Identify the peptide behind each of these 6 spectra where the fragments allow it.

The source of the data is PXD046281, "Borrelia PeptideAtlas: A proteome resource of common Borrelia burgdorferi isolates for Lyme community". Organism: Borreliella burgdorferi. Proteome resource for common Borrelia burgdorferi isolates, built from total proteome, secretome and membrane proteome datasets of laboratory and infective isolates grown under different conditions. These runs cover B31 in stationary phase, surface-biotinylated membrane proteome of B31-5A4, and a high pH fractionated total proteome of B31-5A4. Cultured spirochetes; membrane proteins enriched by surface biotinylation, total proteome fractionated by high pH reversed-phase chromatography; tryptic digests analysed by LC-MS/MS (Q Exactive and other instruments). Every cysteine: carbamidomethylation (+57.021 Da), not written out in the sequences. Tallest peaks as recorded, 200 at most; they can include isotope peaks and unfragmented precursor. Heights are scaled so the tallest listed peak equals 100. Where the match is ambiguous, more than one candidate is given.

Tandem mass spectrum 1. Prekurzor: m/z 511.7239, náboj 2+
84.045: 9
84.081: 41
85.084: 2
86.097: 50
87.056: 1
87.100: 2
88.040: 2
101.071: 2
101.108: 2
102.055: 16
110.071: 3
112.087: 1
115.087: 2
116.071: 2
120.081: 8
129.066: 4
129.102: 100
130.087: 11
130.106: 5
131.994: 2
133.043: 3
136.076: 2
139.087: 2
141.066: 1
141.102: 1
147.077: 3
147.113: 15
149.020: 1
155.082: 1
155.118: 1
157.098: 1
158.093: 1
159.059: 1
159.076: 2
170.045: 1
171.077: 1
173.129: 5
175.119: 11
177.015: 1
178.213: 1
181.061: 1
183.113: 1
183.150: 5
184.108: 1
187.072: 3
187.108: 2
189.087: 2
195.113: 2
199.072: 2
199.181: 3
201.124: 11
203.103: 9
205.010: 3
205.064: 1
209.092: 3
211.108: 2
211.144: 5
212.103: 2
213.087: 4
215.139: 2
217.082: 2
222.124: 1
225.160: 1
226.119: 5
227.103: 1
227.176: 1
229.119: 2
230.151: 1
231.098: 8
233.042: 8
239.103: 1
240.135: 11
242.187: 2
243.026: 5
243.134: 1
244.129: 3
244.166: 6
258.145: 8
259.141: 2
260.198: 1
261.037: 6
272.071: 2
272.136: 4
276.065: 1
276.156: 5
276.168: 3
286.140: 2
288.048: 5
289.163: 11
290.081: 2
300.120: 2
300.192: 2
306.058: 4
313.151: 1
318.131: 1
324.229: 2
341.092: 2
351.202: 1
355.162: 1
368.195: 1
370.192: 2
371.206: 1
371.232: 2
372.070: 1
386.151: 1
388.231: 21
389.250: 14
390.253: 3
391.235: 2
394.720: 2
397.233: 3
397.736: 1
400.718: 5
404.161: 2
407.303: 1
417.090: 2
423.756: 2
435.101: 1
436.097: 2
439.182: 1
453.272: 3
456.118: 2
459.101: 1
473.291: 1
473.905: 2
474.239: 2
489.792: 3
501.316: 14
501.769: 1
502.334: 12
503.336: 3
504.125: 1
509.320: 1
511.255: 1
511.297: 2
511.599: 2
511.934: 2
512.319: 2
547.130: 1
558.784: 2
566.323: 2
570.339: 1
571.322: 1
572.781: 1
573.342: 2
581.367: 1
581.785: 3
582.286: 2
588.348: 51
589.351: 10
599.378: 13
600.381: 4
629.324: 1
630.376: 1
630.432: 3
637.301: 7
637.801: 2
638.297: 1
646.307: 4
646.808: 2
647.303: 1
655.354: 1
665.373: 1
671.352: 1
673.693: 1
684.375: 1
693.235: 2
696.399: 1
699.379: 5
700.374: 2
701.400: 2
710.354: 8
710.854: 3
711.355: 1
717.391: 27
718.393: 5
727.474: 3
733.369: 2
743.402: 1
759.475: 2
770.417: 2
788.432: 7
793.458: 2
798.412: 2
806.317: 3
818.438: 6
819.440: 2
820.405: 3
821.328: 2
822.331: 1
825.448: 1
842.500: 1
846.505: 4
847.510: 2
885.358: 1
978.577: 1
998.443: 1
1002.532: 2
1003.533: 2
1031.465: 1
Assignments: none made
ID: unknown
Observed mass: 1021.433 Da

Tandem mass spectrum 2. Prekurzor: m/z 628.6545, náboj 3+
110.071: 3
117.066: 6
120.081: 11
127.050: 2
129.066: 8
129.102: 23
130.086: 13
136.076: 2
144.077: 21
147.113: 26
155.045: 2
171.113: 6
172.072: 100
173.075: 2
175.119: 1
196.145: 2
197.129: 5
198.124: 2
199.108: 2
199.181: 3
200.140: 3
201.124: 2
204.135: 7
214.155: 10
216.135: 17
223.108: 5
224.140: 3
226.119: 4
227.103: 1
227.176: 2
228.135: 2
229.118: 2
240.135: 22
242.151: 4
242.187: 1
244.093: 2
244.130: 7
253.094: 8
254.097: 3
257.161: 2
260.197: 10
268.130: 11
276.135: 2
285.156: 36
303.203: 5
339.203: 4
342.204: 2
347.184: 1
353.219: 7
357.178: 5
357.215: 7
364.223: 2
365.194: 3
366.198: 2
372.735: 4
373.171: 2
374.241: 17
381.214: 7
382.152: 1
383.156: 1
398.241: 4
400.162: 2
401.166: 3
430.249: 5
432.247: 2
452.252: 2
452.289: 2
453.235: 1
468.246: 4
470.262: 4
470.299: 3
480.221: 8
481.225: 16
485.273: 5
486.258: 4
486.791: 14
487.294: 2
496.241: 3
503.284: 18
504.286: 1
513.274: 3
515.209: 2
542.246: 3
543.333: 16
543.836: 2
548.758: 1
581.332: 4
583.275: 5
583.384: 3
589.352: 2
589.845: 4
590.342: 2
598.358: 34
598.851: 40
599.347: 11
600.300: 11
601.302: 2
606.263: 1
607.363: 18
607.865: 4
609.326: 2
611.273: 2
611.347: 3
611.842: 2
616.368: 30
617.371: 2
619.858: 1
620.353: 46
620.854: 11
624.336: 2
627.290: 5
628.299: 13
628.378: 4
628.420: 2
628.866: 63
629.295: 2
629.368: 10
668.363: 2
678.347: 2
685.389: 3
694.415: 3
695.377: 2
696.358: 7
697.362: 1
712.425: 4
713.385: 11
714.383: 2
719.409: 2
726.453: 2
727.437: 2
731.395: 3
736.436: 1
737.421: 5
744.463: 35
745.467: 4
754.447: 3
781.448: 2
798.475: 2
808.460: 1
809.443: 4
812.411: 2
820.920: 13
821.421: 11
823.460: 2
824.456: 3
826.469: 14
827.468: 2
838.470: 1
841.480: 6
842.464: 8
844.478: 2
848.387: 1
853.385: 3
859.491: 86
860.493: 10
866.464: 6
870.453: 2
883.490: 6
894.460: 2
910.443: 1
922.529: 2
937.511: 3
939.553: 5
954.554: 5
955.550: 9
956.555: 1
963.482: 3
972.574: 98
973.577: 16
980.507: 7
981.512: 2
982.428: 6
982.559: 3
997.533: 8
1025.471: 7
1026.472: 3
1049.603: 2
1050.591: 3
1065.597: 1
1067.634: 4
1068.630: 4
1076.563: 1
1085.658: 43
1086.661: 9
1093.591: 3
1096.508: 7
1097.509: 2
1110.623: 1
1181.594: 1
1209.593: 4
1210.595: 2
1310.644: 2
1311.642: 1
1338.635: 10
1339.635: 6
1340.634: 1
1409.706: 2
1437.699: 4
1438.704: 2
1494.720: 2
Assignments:
147.113	y_1
260.197	y_2
744.463	y_6
372.735	y_6++
859.491	y_7
430.249	y_7++
972.574	y_8
486.791	y_8++
1085.658	y_9
543.333	y_9++
1025.471	b_7
129.102	y_1-H2O
130.086	y_1-NH3
242.187	y_2-H2O
726.453	y_6-H2O
727.437	y_6-NH3
364.223	y_6-NH3++
841.480	y_7-H2O
842.464	y_7-NH3
955.550	y_8-NH3
1068.630	y_9-NH3
199.181	internal LI-CO
201.124	internal IN[+0.9840]-CO
227.176	internal LI
229.118	internal IN[+0.9840]
244.093	internal EN
257.161	internal QK
342.204	internal LIN[+0.9840]
470.299	internal KLIN[+0.9840]
485.273	internal ENKI
136.076	Imm-Y
487.294	y_8++ isotope
543.836	y_9++ isotope
745.467	y_6 isotope
860.493	y_7 isotope
956.555	y_8-NH3 isotope
973.577	y_8 isotope
1026.472	b_7 isotope
1086.661	y_9 isotope
ID: [+42.0106]-QEY[+79.9663]QKLIN[+0.9840]ENKILK [near certain, 98%]
PTMs: acetylation on the N-terminus, phosphorylation on Y3 and deamidation on N8; Error: -1.3 ppm; Observed mass: 1882.942 Da; Order not shown by the fragments: Q1-K5, E9-I12

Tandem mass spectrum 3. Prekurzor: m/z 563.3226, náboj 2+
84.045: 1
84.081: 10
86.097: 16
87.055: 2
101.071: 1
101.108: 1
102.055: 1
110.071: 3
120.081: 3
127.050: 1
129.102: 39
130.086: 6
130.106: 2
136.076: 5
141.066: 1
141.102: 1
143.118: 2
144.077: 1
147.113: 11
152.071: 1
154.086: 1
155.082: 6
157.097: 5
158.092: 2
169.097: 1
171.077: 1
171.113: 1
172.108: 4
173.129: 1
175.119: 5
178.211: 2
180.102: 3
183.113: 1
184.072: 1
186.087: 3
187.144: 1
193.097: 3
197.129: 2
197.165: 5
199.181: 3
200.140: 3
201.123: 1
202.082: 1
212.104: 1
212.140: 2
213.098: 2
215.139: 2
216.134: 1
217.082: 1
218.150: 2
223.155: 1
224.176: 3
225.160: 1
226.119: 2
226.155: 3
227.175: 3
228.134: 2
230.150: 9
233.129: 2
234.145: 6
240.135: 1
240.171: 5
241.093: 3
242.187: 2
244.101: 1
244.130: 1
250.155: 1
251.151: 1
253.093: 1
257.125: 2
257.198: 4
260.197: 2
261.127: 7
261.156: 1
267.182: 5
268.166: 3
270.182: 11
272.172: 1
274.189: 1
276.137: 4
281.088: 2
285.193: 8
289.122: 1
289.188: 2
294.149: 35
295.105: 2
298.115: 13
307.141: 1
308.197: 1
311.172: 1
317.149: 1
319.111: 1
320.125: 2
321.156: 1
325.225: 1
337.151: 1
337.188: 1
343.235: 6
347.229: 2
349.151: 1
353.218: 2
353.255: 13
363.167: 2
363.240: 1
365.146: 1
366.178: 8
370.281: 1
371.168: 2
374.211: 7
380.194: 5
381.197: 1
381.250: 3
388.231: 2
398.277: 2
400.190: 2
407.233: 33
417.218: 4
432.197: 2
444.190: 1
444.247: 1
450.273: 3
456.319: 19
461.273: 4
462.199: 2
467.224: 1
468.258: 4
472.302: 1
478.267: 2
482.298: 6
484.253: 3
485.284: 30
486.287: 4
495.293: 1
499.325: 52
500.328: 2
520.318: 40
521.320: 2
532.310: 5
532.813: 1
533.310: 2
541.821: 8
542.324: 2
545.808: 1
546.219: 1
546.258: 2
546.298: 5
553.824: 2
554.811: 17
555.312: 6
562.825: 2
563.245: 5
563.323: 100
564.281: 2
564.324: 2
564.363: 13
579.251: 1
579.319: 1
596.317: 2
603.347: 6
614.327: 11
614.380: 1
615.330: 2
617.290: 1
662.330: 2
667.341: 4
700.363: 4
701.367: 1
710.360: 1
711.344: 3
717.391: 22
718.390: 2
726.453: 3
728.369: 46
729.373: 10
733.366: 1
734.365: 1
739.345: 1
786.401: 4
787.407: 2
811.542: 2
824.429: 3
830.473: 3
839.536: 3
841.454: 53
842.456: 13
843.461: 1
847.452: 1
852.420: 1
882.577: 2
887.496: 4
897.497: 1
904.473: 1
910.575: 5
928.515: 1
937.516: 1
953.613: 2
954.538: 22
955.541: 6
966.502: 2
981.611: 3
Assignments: none made
ID: unidentified
Observed mass: 1124.631 Da

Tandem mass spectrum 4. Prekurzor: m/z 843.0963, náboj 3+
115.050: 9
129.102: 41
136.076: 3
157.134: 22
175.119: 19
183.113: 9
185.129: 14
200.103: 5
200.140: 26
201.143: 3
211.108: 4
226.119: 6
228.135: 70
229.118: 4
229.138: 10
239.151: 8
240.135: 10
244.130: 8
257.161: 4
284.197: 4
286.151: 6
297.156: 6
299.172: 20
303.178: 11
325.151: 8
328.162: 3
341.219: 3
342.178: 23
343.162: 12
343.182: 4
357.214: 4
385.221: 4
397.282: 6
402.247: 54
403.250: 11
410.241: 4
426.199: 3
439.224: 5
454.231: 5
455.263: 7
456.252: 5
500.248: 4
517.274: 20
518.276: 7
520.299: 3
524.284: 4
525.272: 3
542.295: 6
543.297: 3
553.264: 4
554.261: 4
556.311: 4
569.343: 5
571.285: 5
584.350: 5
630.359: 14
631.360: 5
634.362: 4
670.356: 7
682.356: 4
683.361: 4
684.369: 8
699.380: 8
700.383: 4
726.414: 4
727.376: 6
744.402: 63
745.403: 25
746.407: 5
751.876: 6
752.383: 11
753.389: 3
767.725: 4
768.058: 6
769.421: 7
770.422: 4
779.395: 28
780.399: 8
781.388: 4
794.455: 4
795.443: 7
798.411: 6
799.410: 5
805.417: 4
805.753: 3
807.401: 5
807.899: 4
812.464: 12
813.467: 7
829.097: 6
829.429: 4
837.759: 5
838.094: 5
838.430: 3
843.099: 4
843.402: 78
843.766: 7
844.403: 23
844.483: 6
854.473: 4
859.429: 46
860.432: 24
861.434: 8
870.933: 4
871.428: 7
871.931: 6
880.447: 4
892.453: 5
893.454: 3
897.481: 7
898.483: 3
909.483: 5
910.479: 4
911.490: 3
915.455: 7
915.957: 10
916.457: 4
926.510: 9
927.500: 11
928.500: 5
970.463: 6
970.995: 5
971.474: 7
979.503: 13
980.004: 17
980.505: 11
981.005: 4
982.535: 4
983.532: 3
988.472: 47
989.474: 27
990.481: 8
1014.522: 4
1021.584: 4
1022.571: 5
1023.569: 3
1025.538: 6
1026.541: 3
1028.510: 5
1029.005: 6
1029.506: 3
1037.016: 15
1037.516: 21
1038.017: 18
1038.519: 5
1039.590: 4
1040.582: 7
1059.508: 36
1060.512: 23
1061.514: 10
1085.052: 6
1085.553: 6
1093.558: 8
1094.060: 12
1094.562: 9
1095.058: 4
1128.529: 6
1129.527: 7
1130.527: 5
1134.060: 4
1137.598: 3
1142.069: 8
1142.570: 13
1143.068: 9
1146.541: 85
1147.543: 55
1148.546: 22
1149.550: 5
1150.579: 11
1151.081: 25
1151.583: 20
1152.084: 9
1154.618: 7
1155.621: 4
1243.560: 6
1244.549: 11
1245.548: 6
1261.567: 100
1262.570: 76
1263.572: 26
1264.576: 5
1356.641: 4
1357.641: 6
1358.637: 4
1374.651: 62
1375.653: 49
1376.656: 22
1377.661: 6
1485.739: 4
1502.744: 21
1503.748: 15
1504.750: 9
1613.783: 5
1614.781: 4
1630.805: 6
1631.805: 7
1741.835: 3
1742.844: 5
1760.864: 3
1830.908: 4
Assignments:
175.119	y_1
303.178	y_2
402.247	y_3
517.274	y_4
630.359	y_5
744.402	y_6
859.429	y_7
988.472	y_8
1059.508	y_9
1146.541	y_10
1261.567	y_11
1374.651	y_12
1502.744	y_13
751.876	y_13++
1630.805	y_14
915.455	y_16++
979.503	y_17++
1037.016	y_18++
1093.558	y_19++
1151.081	y_20++
767.725	y_20+++
805.417	y_21+++
286.151	y_2-NH3
500.248	y_4-NH3
727.376	y_6-NH3
970.463	y_8-H2O
1128.529	y_10-H2O
1243.560	y_11-H2O
1244.549	y_11-NH3
1356.641	y_12-H2O
1613.783	y_14-NH3
807.401	y_14-NH3++
1741.835	y_15-NH3
870.933	y_15-H2O++
871.428	y_15-NH3++
970.995	y_17-NH3++
1028.510	y_18-NH3++
1085.052	y_19-NH3++
1142.069	y_20-H2O++
752.383	b_7-NH3
880.447	b_8-NH3
843.099	p+++
200.103	internal AQ
200.140	internal KA
228.135	internal NL
229.118	internal IN[+0.9840]
244.130	internal DK
257.161	internal QK
328.162	internal AQQ
343.162	internal DNL
357.214	internal LDK
385.221	internal QQK
456.252	internal KAQQ
201.143	internal KA isotope
229.138	internal NL isotope
403.250	y_3 isotope
518.276	y_4 isotope
631.360	y_5 isotope
745.403	y_6 isotope
746.407	y_6 2nd isotope
753.389	b_7-NH3 isotope
768.058	y_20+++ isotope
805.753	y_21+++ isotope
807.899	y_14-NH3++ isotope
860.432	y_7 isotope
861.434	y_7 2nd isotope
871.931	y_15-NH3++ isotope
915.957	y_16++ isotope
916.457	y_16++ 2nd isotope
971.474	y_8-H2O isotope
980.004	y_17++ isotope
980.505	y_17++ 2nd isotope
981.005	y_17++ 3rd isotope
989.474	y_8 isotope
990.481	y_8 2nd isotope
1029.005	y_18-NH3++ isotope
1029.506	y_18-NH3++ 2nd isotope
1037.516	y_18++ isotope
1038.017	y_18++ 2nd isotope
1038.519	y_18++ 3rd isotope
1060.512	y_9 isotope
1061.514	y_9 2nd isotope
1085.553	y_19-NH3++ isotope
1094.060	y_19++ isotope
1094.562	y_19++ 2nd isotope
1095.058	y_19++ 3rd isotope
1129.527	y_10-H2O isotope
1130.527	y_10-H2O 2nd isotope
1142.570	y_20-H2O++ isotope
1143.068	y_20-H2O++ 2nd isotope
1147.543	y_10 isotope
1148.546	y_10 2nd isotope
1149.550	y_10 3rd isotope
1151.583	y_20++ isotope
1152.084	y_20++ 2nd isotope
1245.548	y_11-NH3 isotope
1262.570	y_11 isotope
1263.572	y_11 2nd isotope
1264.576	y_11 3rd isotope
1375.653	y_12 isotope
1376.656	y_12 2nd isotope
1377.661	y_12 3rd isotope
1503.748	y_13 isotope
1504.750	y_13 2nd isotope
1614.781	y_14-NH3 isotope
1631.805	y_14 isotope
1742.844	y_15-NH3 isotope
ID: [+42.0106]-AIN[+0.9840]LDKAQQKLDSAEDNLDVQR [near certain, 99%]
PTMs: acetylation on the N-terminus and deamidation on N3; Error: +4.3 ppm; Observed mass: 2526.267 Da; Order not shown by the fragments: A7-Q8

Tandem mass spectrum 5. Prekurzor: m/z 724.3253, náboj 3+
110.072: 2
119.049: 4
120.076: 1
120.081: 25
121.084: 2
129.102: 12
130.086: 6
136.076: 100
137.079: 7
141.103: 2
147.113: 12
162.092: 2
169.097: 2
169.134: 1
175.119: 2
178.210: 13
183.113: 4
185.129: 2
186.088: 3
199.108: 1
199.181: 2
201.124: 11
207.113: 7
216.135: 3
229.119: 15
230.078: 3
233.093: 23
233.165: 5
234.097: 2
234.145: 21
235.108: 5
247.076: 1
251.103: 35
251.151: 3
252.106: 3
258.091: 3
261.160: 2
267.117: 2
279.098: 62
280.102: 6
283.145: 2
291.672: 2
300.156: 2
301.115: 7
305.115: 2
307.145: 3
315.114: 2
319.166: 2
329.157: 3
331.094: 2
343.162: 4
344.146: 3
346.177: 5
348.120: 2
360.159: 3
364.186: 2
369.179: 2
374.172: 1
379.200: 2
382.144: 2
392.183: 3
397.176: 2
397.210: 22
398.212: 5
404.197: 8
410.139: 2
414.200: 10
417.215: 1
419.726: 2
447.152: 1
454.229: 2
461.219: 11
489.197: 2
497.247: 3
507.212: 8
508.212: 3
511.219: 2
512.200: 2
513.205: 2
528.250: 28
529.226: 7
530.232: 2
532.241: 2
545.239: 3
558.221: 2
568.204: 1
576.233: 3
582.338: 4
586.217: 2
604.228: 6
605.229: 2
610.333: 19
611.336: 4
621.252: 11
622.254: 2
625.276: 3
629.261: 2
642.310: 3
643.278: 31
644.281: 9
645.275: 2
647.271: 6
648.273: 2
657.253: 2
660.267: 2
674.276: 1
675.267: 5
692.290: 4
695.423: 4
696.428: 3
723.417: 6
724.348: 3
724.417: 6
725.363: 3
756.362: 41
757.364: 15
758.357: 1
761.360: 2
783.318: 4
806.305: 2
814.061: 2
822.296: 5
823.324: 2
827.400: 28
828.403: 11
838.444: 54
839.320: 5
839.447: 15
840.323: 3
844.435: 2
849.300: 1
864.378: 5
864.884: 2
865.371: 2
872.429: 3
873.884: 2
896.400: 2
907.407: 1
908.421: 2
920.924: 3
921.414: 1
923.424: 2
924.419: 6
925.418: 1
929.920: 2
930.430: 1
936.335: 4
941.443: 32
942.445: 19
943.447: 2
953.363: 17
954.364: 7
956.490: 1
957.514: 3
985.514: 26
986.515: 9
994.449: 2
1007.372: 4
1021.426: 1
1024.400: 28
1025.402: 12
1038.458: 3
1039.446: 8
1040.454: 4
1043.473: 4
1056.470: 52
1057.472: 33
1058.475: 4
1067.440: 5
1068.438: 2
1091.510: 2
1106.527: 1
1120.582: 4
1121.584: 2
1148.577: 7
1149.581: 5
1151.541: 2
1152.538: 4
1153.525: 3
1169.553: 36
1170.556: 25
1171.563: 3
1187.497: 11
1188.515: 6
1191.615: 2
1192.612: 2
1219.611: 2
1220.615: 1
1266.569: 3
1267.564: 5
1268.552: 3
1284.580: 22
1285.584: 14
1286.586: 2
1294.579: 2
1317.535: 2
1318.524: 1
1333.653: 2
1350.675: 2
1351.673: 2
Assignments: none made
ID: not identified
Observed mass: 2169.954 Da

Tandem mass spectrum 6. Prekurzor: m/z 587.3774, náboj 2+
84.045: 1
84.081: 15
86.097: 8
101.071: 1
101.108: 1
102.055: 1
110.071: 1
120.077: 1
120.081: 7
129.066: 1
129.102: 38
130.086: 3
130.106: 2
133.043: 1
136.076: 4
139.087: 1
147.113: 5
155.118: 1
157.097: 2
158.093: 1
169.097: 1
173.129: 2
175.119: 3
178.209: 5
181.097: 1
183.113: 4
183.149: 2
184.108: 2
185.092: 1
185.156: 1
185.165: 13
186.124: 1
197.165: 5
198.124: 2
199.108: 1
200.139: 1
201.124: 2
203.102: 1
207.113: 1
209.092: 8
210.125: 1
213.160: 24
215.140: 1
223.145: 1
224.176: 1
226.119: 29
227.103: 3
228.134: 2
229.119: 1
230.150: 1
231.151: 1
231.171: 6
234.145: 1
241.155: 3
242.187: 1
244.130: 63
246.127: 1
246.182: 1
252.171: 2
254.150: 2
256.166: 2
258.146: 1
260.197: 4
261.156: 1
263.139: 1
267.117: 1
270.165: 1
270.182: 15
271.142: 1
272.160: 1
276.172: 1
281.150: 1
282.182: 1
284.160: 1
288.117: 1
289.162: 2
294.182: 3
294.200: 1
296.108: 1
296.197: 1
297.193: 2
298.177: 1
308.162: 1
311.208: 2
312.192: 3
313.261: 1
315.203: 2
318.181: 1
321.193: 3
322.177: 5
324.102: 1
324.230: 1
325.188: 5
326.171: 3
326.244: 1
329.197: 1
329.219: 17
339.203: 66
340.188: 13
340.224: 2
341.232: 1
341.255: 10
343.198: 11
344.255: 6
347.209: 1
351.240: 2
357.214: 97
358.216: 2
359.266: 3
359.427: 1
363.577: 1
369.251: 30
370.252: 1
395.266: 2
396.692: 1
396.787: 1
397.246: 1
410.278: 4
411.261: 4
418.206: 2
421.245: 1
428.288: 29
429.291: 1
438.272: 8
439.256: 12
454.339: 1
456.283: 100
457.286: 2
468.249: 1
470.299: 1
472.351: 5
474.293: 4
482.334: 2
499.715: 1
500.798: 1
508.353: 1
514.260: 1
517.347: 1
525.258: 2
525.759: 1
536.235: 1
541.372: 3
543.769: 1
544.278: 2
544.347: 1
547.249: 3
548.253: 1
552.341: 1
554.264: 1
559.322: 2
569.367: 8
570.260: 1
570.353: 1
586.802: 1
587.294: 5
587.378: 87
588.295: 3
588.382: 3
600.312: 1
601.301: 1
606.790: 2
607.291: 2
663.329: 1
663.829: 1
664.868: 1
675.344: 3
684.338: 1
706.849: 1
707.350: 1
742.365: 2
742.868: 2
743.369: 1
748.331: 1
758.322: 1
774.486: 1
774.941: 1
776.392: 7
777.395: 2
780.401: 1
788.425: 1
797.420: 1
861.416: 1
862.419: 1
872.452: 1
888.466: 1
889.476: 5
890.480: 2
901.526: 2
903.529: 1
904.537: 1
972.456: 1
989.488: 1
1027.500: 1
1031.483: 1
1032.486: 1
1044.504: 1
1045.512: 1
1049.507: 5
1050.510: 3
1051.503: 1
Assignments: none made
ID: unidentified
Observed mass: 1172.740 Da